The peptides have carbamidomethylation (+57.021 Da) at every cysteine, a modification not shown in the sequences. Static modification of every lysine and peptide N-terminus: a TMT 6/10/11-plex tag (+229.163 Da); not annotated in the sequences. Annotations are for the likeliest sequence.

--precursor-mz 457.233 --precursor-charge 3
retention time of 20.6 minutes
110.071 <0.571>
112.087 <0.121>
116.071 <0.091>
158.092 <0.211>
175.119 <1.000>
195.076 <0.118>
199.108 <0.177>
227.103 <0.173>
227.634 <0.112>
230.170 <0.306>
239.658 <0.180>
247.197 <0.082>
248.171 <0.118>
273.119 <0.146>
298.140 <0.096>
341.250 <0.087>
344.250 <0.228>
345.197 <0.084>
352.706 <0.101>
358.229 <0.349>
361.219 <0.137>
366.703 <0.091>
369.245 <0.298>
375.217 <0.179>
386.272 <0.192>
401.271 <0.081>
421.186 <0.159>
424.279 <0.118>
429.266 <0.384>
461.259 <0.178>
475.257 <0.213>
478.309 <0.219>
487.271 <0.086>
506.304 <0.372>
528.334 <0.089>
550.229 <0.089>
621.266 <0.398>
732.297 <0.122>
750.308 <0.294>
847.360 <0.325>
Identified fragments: y1 = 175.119, y3 = 421.186, y4 = 550.229, y5 = 621.266, y6 = 750.308, y7 = 847.360, b1 = 386.272, b4^2+ = 375.217, b6^2+ = 475.257, y1-17 = 158.092, y2-17 = 273.119, y6-18 = 732.297, b2-17 = 506.304, b4-17^2+ = 366.703, internal-PE-28 = 199.108, internal-PE = 227.103, internal-PEA = 298.140, immonium H = 110.071, immonium R-17 = 112.087, intact tag = 230.170
Proposed peptides:
#1 RHPEAEMDR [99%]
Matched intensity: 63%
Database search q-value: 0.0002
Protein: Rho GTPase-activating protein 32 (ARHGAP32, A7KAX9)
Species: Homo sapiens
Measured neutral mass: 1368.677 Da

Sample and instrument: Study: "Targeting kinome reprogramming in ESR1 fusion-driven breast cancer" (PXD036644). Species in the dataset: Homo sapiens and Mus musculus. Recorded for this sample: material: patient-derived xenograft tumor; clinical group: ER-positive breast cancer; fraction: 05. The digestion used trypsin. The instrument was LTQ Orbitrap, and the fragmentation method was HCD.